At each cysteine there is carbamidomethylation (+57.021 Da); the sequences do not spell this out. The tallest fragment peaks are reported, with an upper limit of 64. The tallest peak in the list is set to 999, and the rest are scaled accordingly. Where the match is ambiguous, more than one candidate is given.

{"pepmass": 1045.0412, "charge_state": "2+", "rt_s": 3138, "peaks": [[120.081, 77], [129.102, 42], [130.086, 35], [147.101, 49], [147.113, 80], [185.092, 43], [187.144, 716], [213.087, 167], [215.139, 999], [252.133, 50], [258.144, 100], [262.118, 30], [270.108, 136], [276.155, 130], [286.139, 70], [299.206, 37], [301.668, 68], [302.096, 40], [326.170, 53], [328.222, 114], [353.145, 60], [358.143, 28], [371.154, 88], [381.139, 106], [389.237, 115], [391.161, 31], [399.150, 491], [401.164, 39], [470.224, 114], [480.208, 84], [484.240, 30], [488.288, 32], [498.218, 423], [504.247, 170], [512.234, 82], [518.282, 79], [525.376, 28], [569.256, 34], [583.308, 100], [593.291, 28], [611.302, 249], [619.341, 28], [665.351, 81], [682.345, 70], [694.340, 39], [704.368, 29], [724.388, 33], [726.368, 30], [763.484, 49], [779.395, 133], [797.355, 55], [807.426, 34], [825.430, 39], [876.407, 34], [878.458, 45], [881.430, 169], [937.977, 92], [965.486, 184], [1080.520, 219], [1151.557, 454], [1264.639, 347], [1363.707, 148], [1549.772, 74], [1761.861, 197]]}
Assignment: TILPDGEVIADSVNFEIEK, confident
Modifications: none
Calculated monoisotopic mass: 2088.0627 Da
Bonds covered: 15 of 18
Termini: one end was not made by the enzyme
Stretches of unproven order: T1-I2, P4-D5, G6-E7
Fragment ions: b2 = 215.139 | a2 = 187.144 | int(PDGE) = 399.150 | y10 = 1151.557 | int(PDGEV) = 498.218 | y11 = 1264.639 | int(PDGEVI) = 611.302 | y9 = 1080.520 | y16 = 1761.861 | y8 = 965.486 | int(NFEI) = 504.247 | y16++ = 881.430 | int(PD) = 213.087 | y12 = 1363.707 | int(PDG) = 270.108 | y6 = 779.395 | y2 = 276.155 | y3 = 389.237 | b3 = 328.222 | y2-H2O = 258.144 | y17++ = 937.977 | y5 = 665.351 | y1 = 147.113 | y4 = 518.282 | immonium F = 120.081 | y14 = 1549.772 | int(GEV) = 286.139 | int(LPD) = 326.170 | y7 = 878.458 | int(PD-CO) = 185.092 | y1-H2O = 129.102 | int(DGE) = 302.096 | b8 = 825.430 | int(DGEV) = 401.164 | y1-NH3 = 130.086 | b8-H2O = 807.426 | int(NFE) = 391.161 | b7 = 726.368 | int(NF) = 262.118

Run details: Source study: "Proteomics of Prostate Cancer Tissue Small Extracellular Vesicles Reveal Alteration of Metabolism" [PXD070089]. The sample was obtained from Mus musculus. Recorded for this sample: material: prostate tissue small extracellular vesicles; extract: ultracentrifugation with iodixanol density cushion. The enzyme used for digestion was trypsin. Tandem mass spectra were obtained on Q Exactive HF by means of HCD fragmentation.